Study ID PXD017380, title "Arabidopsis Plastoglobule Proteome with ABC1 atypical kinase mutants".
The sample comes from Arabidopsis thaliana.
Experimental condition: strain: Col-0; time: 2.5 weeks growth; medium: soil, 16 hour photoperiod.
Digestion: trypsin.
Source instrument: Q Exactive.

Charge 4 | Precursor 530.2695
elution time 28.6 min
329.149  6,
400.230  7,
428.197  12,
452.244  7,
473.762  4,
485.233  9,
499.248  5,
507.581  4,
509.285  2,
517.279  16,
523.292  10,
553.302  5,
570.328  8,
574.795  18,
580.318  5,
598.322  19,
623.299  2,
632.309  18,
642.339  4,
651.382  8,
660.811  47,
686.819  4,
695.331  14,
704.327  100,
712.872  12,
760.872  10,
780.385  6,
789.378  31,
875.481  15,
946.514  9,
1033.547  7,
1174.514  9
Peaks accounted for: 329.15 b4, 452.24 y4, 473.76 y9(2+), 507.58 y15(3+), 517.28 y10(2+), 523.29 y5, 570.33 a7, 574.80 y11(2+), 580.32 b7-H2O, 598.32 b7, 623.30 y12-H2O(2+), 632.31 y12(2+), 651.38 y6, 660.81 y13(2+), 695.33 y14-H2O(2+), 704.33 y14(2+), 760.87 y15(2+), 780.39 y16-H2O(2+), 789.38 y16(2+), 875.48 y8, 946.51 y9, 1033.55 y10
Top candidate: AGAEVIGISGDDSASHKAFASK, firm
Mods: none
Share of listed intensity explained: 84%
Cleavages seen: 13 of 21